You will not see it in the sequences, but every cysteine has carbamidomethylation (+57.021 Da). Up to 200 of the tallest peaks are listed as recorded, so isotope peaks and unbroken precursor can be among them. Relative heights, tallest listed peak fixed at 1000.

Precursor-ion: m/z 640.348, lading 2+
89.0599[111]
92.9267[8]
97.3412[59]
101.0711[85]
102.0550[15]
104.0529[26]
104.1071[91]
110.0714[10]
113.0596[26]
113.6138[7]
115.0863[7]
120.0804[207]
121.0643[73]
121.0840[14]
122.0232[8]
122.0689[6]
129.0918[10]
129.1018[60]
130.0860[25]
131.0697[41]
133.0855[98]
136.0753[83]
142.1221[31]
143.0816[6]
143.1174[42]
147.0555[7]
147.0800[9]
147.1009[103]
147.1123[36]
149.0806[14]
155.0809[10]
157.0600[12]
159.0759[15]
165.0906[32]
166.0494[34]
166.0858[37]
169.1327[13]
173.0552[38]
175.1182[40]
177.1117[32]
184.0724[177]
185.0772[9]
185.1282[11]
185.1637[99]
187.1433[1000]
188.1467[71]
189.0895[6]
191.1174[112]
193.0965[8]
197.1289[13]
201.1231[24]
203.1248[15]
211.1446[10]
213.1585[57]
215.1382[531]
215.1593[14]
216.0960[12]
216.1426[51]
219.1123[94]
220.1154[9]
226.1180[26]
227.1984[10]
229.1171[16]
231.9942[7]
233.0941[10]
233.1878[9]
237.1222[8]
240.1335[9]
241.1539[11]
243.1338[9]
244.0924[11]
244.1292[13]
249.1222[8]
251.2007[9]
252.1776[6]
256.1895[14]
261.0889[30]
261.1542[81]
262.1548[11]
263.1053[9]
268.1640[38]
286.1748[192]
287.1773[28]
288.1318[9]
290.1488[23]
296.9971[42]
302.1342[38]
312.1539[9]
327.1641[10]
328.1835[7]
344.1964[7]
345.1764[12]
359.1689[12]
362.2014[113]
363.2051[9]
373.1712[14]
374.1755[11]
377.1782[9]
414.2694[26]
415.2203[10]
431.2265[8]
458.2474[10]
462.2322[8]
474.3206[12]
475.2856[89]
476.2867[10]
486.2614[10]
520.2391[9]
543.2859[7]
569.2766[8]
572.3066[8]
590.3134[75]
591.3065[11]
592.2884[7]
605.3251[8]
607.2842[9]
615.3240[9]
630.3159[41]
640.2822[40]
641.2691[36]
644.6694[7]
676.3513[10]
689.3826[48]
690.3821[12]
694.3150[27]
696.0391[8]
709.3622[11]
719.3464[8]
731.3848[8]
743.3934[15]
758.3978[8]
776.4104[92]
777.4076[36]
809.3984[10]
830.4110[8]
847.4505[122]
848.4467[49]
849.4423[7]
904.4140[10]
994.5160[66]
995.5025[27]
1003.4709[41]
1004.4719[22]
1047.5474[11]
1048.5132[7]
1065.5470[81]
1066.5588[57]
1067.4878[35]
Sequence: TLAFASVDLTNK
ID confidence: 99%
PTMs: none; Explained intensity: 60%; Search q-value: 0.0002; Organism: Sus scrofa; Residues the ladder does not order: T1-L2
Peak annotations:
120.0804 → imm F
121.0840 → imm F 13C
129.1018 → y1-H2O
130.0860 → y1-NH3
147.1123 → y1
159.0759 → internal AS
185.1282 → internal LA
187.1433 → a2
188.1467 → a2 13C
191.1174 → internal AF-CO
197.1289 → b2-H2O
201.1231 → internal DL-CO
215.1382 → b2
216.0960 → internal TN
216.1426 → b2 13C
219.1123 → internal AF
220.1154 → internal AF 13C
229.1171 → internal DL
244.1292 → y2-NH3
261.1542 → y2
262.1548 → y2 13C
268.1640 → b3-H2O
286.1748 → b3
287.1773 → b3 13C
290.1488 → internal AFA
302.1342 → internal SVD
328.1835 → internal VDL
345.1764 → y3-NH3
362.2014 → y3
363.2051 → y3 13C
373.1712 → internal ASVD
377.1782 → internal AFAS
415.2203 → y8-H2O 2+
475.2856 → y4
476.2867 → y4 13C
572.3066 → y5-H2O
590.3134 → y5
591.3065 → b6
689.3826 → y6
690.3821 → y6 13C
758.3978 → y7-H2O
776.4104 → y7
777.4076 → y7 13C
847.4505 → y8
848.4467 → y8 13C
849.4423 → y8 13C2
994.5160 → y9
1047.5474 → y10-H2O
1065.5470 → y10
1066.5588 → y10 13C

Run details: The sample is from Sus scrofa domesticus. Recorded for this sample: material: heart tissue (left ventricle); treatment: control (normobaric ventilation); extract: Triton X-100 insoluble pellet (myofilaments). Protease used: trypsin. Instrument = Q Exactive; fragmentation = HCD.